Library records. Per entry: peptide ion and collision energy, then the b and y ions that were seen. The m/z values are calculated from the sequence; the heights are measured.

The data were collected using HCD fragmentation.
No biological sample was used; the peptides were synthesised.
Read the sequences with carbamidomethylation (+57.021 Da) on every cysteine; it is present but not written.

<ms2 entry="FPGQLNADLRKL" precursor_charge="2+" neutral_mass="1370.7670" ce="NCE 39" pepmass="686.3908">
<data>
  <p mz="132.102" intensity="2" label="y1+"/>
  <p mz="245.128" intensity="15" label="b2+"/>
  <p mz="260.197" intensity="8" label="y2+"/>
  <p mz="302.150" intensity="11" label="b3+"/>
  <p mz="415.248" intensity="1" label="y7++"/>
  <p mz="416.298" intensity="17" label="y3+"/>
  <p mz="430.208" intensity="7" label="b4+"/>
  <p mz="471.790" intensity="2" label="y8++"/>
  <p mz="529.382" intensity="100" label="y4+"/>
  <p mz="564.330" intensity="3" label="y10++"/>
  <p mz="612.857" intensity="14" label="y11++"/>
  <p mz="644.409" intensity="15" label="y5+"/>
  <p mz="715.446" intensity="16" label="y6+"/>
  <p mz="829.489" intensity="52" label="y7+"/>
  <p mz="843.400" intensity="2" label="b8+"/>
  <p mz="942.573" intensity="39" label="y8+"/>
  <p mz="1070.632" intensity="8" label="y9+"/>
  <p mz="1127.653" intensity="51" label="y10+"/>
  <p mz="1224.706" intensity="6" label="y11+"/>
</data>
</ms2>

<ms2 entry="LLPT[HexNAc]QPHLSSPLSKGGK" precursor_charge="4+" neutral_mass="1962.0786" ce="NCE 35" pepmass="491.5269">
<data>
  <p mz="147.113" intensity="11" label="y1+"/>
  <p mz="204.134" intensity="11" label="y2+"/>
  <p mz="227.175" intensity="60" label="b2+"/>
  <p mz="261.156" intensity="51" label="y3+"/>
  <p mz="343.713" intensity="13" label="y7++"/>
  <p mz="387.229" intensity="3" label="y8++"/>
  <p mz="389.251" intensity="20" label="y4+"/>
  <p mz="476.283" intensity="41" label="y5+"/>
  <p mz="555.817" intensity="32" label="y11++"/>
  <p mz="589.367" intensity="9" label="y6+"/>
  <p mz="595.824" intensity="12" label="b9++"/>
  <p mz="604.343" intensity="100" label="y12++"/>
  <p mz="686.420" intensity="67" label="y7+"/>
  <p mz="773.452" intensity="33" label="y8+"/>
  <p mz="860.484" intensity="80" label="y9+"/>
  <p mz="973.568" intensity="48" label="y10+"/>
  <p mz="1110.627" intensity="21" label="y11+"/>
  <p mz="1207.679" intensity="85" label="y12+"/>
</data>
</ms2>

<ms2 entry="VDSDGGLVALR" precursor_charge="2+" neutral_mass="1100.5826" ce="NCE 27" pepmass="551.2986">
<data>
  <p mz="175.119" intensity="9" label="y1+"/>
  <p mz="215.103" intensity="64" label="b2+"/>
  <p mz="288.203" intensity="10" label="y2+"/>
  <p mz="302.135" intensity="9" label="b3+"/>
  <p mz="359.240" intensity="26" label="y3+"/>
  <p mz="417.162" intensity="8" label="b4+"/>
  <p mz="444.251" intensity="5" label="y9++"/>
  <p mz="458.309" intensity="33" label="y4+"/>
  <p mz="501.764" intensity="3" label="y10++"/>
  <p mz="531.205" intensity="2" label="b6+"/>
  <p mz="571.393" intensity="13" label="y5+"/>
  <p mz="628.414" intensity="17" label="y6+"/>
  <p mz="644.289" intensity="5" label="b7+"/>
  <p mz="685.436" intensity="57" label="y7+"/>
  <p mz="743.357" intensity="2" label="b8+"/>
  <p mz="800.462" intensity="29" label="y8+"/>
  <p mz="887.495" intensity="100" label="y9+"/>
  <p mz="1002.521" intensity="44" label="y10+"/>
</data>
</ms2>

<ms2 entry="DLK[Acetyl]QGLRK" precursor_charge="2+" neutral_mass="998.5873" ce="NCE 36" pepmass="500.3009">
<data>
  <p mz="147.113" intensity="4" label="y1+"/>
  <p mz="229.118" intensity="13" label="b2+"/>
  <p mz="303.214" intensity="9" label="y2+"/>
  <p mz="386.245" intensity="40" label="y6++"/>
  <p mz="399.224" intensity="27" label="b3+"/>
  <p mz="416.298" intensity="4" label="y3+"/>
  <p mz="442.787" intensity="14" label="y7++"/>
  <p mz="473.319" intensity="53" label="y4+"/>
  <p mz="601.378" intensity="100" label="y5+"/>
  <p mz="771.484" intensity="70" label="y6+"/>
  <p mz="853.489" intensity="2" label="b7+"/>
</data>
</ms2>

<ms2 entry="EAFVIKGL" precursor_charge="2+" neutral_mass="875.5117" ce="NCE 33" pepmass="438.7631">
<data>
  <p mz="132.102" intensity="7" label="y1+"/>
  <p mz="189.123" intensity="5" label="y2+"/>
  <p mz="201.087" intensity="19" label="b2+"/>
  <p mz="265.189" intensity="3" label="y5++"/>
  <p mz="317.218" intensity="100" label="y3+"/>
  <p mz="338.723" intensity="3" label="y6++"/>
  <p mz="348.155" intensity="5" label="b3+"/>
  <p mz="430.302" intensity="72" label="y4+"/>
  <p mz="529.371" intensity="27" label="y5+"/>
  <p mz="676.439" intensity="10" label="y6+"/>
</data>
</ms2>

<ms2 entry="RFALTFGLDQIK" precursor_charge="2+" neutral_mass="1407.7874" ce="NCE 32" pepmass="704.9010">
<data>
  <p mz="147.113" intensity="47" label="y1+"/>
  <p mz="260.197" intensity="28" label="y2+"/>
  <p mz="375.214" intensity="3" label="b3+"/>
  <p mz="388.255" intensity="12" label="y3+"/>
  <p mz="397.221" intensity="12" label="b7++"/>
  <p mz="453.763" intensity="6" label="b8++"/>
  <p mz="488.298" intensity="16" label="b4+"/>
  <p mz="503.282" intensity="12" label="y4+"/>
  <p mz="511.277" intensity="6" label="b9++"/>
  <p mz="589.346" intensity="22" label="b5+"/>
  <p mz="673.388" intensity="6" label="y6+"/>
  <p mz="736.414" intensity="22" label="b6+"/>
  <p mz="793.436" intensity="47" label="b7+"/>
  <p mz="820.456" intensity="6" label="y7+"/>
  <p mz="906.520" intensity="31" label="b8+"/>
  <p mz="921.504" intensity="3" label="y8+"/>
  <p mz="1021.547" intensity="100" label="b9+"/>
  <p mz="1105.625" intensity="3" label="y10+"/>
  <p mz="1149.605" intensity="66" label="b10+"/>
  <p mz="1252.694" intensity="3" label="y11+"/>
  <p mz="1262.689" intensity="19" label="b11+"/>
</data>
</ms2>

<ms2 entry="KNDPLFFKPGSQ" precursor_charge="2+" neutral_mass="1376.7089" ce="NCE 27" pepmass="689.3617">
<data>
  <p mz="147.076" intensity="6" label="y1+"/>
  <p mz="234.108" intensity="6" label="y2+"/>
  <p mz="243.145" intensity="12" label="b2+"/>
  <p mz="291.130" intensity="2" label="y3+"/>
  <p mz="358.172" intensity="100" label="b3+"/>
  <p mz="388.183" intensity="74" label="y4+"/>
  <p mz="455.225" intensity="1" label="b4+"/>
  <p mz="510.779" intensity="9" label="y9++"/>
  <p mz="516.278" intensity="21" label="y5+"/>
  <p mz="544.300" intensity="2" label="b9++"/>
  <p mz="568.309" intensity="7" label="b5+"/>
  <p mz="616.327" intensity="3" label="b11++"/>
  <p mz="663.346" intensity="14" label="y6+"/>
  <p mz="715.377" intensity="7" label="b6+"/>
  <p mz="810.414" intensity="9" label="y7+"/>
  <p mz="862.446" intensity="7" label="b7+"/>
  <p mz="923.499" intensity="3" label="y8+"/>
  <p mz="990.541" intensity="11" label="b8+"/>
  <p mz="1020.551" intensity="35" label="y9+"/>
  <p mz="1135.578" intensity="8" label="y10+"/>
  <p mz="1231.647" intensity="1" label="b11+"/>
  <p mz="1249.621" intensity="8" label="y11+"/>
</data>
</ms2>

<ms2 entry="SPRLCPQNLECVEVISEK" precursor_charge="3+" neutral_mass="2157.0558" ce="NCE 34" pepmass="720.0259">
<data>
  <p mz="147.113" intensity="26" label="y1+"/>
  <p mz="185.092" intensity="5" label="b2+"/>
  <p mz="276.155" intensity="5" label="y2+"/>
  <p mz="307.658" intensity="5" label="b5++"/>
  <p mz="341.193" intensity="7" label="b3+"/>
  <p mz="356.184" intensity="4" label="b6++"/>
  <p mz="363.187" intensity="46" label="y3+"/>
  <p mz="420.213" intensity="12" label="b7++"/>
  <p mz="454.277" intensity="9" label="b4+"/>
  <p mz="476.271" intensity="33" label="y4+"/>
  <p mz="477.235" intensity="28" label="b8++"/>
  <p mz="482.244" intensity="4" label="y8++"/>
  <p mz="533.777" intensity="16" label="b9++"/>
  <p mz="575.340" intensity="19" label="y5+"/>
  <p mz="614.308" intensity="100" label="b5+"/>
  <p mz="678.313" intensity="4" label="b11++"/>
  <p mz="704.383" intensity="28" label="y6+"/>
  <p mz="711.361" intensity="9" label="b6+"/>
  <p mz="792.369" intensity="4" label="b13++"/>
  <p mz="803.451" intensity="21" label="y7+"/>
  <p mz="839.419" intensity="30" label="b7+"/>
  <p mz="909.442" intensity="5" label="y15++"/>
  <p mz="953.462" intensity="40" label="b8+"/>
  <p mz="963.482" intensity="35" label="y8+"/>
  <p mz="1066.546" intensity="7" label="b9+"/>
  <p mz="1092.524" intensity="32" label="y9+"/>
  <p mz="1195.589" intensity="9" label="b10+"/>
  <p mz="1205.608" intensity="9" label="y10+"/>
  <p mz="1319.651" intensity="7" label="y11+"/>
</data>
</ms2>

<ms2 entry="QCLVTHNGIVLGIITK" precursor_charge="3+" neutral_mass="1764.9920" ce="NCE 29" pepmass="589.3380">
<data>
  <p mz="147.113" intensity="26" label="y1+"/>
  <p mz="248.160" intensity="51" label="y2+"/>
  <p mz="289.096" intensity="16" label="b2+"/>
  <p mz="322.721" intensity="7" label="y6++"/>
  <p mz="361.245" intensity="30" label="y3+"/>
  <p mz="370.181" intensity="7" label="b6++"/>
  <p mz="372.255" intensity="3" label="y7++"/>
  <p mz="402.181" intensity="6" label="b3+"/>
  <p mz="427.203" intensity="3" label="b7++"/>
  <p mz="455.714" intensity="14" label="b8++"/>
  <p mz="474.329" intensity="6" label="y4+"/>
  <p mz="512.256" intensity="3" label="b9++"/>
  <p mz="531.350" intensity="75" label="y5+"/>
  <p mz="561.790" intensity="7" label="b10++"/>
  <p mz="582.859" intensity="29" label="y11++"/>
  <p mz="633.382" intensity="48" label="y12++"/>
  <p mz="644.434" intensity="85" label="y6+"/>
  <p mz="646.843" intensity="4" label="b12++"/>
  <p mz="682.917" intensity="39" label="y13++"/>
  <p mz="703.385" intensity="7" label="b13++"/>
  <p mz="739.459" intensity="38" label="y14++"/>
  <p mz="743.503" intensity="100" label="y7+"/>
  <p mz="819.474" intensity="17" label="y15++"/>
  <p mz="856.587" intensity="10" label="y8+"/>
  <p mz="910.420" intensity="3" label="b8+"/>
  <p mz="913.608" intensity="28" label="y9+"/>
  <p mz="1027.651" intensity="32" label="y10+"/>
</data>
</ms2>

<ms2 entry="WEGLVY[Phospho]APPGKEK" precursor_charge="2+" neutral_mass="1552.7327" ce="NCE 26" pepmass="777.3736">
<data>
  <p mz="147.113" intensity="6" label="y1+"/>
  <p mz="276.155" intensity="6" label="y2+"/>
  <p mz="316.129" intensity="31" label="b2+"/>
  <p mz="373.151" intensity="30" label="b3+"/>
  <p mz="461.272" intensity="3" label="y4+"/>
  <p mz="486.235" intensity="22" label="b4+"/>
  <p mz="534.760" intensity="9" label="y9++"/>
  <p mz="558.325" intensity="10" label="y5+"/>
  <p mz="585.303" intensity="13" label="b5+"/>
  <p mz="591.302" intensity="3" label="y10++"/>
  <p mz="619.813" intensity="62" label="y11++"/>
  <p mz="655.377" intensity="100" label="y6+"/>
  <p mz="684.334" intensity="14" label="y12++"/>
  <p mz="726.414" intensity="30" label="y7+"/>
  <p mz="828.333" intensity="11" label="b6+"/>
  <p mz="899.370" intensity="23" label="b7+"/>
  <p mz="969.444" intensity="72" label="y8+"/>
  <p mz="996.423" intensity="3" label="b8+"/>
  <p mz="1068.513" intensity="60" label="y9+"/>
  <p mz="1181.597" intensity="9" label="y10+"/>
  <p mz="1238.618" intensity="55" label="y11+"/>
  <p mz="1367.661" intensity="5" label="y12+"/>
</data>
</ms2>

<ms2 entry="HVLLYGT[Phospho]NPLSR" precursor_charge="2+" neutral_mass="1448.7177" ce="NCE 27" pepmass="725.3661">
<data>
  <p mz="175.119" intensity="6" label="y1+"/>
  <p mz="237.135" intensity="100" label="b2+"/>
  <p mz="262.151" intensity="3" label="y2+"/>
  <p mz="342.197" intensity="3" label="b6++"/>
  <p mz="350.219" intensity="31" label="b3+"/>
  <p mz="463.303" intensity="28" label="b4+"/>
  <p mz="472.288" intensity="22" label="y4+"/>
  <p mz="586.331" intensity="19" label="y5+"/>
  <p mz="626.366" intensity="16" label="b5+"/>
  <p mz="683.388" intensity="5" label="b6+"/>
  <p mz="824.366" intensity="13" label="y7+"/>
  <p mz="978.444" intensity="4" label="b8+"/>
  <p mz="987.430" intensity="31" label="y8+"/>
  <p mz="1100.514" intensity="27" label="y9+"/>
  <p mz="1213.598" intensity="77" label="y10+"/>
  <p mz="1312.666" intensity="6" label="y11+"/>
</data>
</ms2>

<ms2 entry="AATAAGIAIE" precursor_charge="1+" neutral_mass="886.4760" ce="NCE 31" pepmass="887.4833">
<data>
  <p mz="143.081" intensity="8" label="b2+"/>
  <p mz="148.060" intensity="15" label="y1+"/>
  <p mz="244.129" intensity="24" label="b3+"/>
  <p mz="261.145" intensity="28" label="y2+"/>
  <p mz="315.166" intensity="42" label="b4+"/>
  <p mz="332.182" intensity="8" label="y3+"/>
  <p mz="386.203" intensity="27" label="b5+"/>
  <p mz="443.225" intensity="100" label="b6+"/>
  <p mz="556.309" intensity="86" label="b7+"/>
  <p mz="573.324" intensity="11" label="y6+"/>
  <p mz="627.346" intensity="75" label="b8+"/>
</data>
</ms2>

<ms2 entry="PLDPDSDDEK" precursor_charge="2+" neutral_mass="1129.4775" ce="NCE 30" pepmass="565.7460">
<data>
  <p mz="147.113" intensity="16" label="y1+"/>
  <p mz="211.144" intensity="29" label="b2+"/>
  <p mz="276.155" intensity="13" label="y2+"/>
  <p mz="326.171" intensity="61" label="b3+"/>
  <p mz="391.182" intensity="7" label="y3+"/>
  <p mz="403.164" intensity="4" label="y7++"/>
  <p mz="593.241" intensity="14" label="y5+"/>
  <p mz="708.268" intensity="3" label="y6+"/>
  <p mz="740.310" intensity="3" label="b7+"/>
  <p mz="805.321" intensity="100" label="y7+"/>
  <p mz="855.337" intensity="11" label="b8+"/>
  <p mz="920.348" intensity="63" label="y8+"/>
  <p mz="1033.432" intensity="26" label="y9+"/>
</data>
</ms2>

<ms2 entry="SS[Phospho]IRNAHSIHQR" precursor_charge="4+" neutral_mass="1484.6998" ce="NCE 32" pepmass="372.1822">
<data>
  <p mz="175.119" intensity="29" label="y1+"/>
  <p mz="220.622" intensity="42" label="y3++"/>
  <p mz="259.809" intensity="12" label="y6+++"/>
  <p mz="277.164" intensity="8" label="y4++"/>
  <p mz="283.488" intensity="3" label="y7+++"/>
  <p mz="303.178" intensity="67" label="y2+"/>
  <p mz="320.680" intensity="18" label="y5++"/>
  <p mz="373.536" intensity="14" label="y9+++"/>
  <p mz="389.209" intensity="22" label="y6++"/>
  <p mz="411.230" intensity="25" label="y10+++"/>
  <p mz="424.728" intensity="4" label="y7++"/>
  <p mz="440.236" intensity="100" label="y3+"/>
  <p mz="481.749" intensity="4" label="y8++"/>
  <p mz="553.320" intensity="28" label="y4+"/>
  <p mz="640.353" intensity="59" label="y5+"/>
  <p mz="777.411" intensity="2" label="y6+"/>
</data>
</ms2>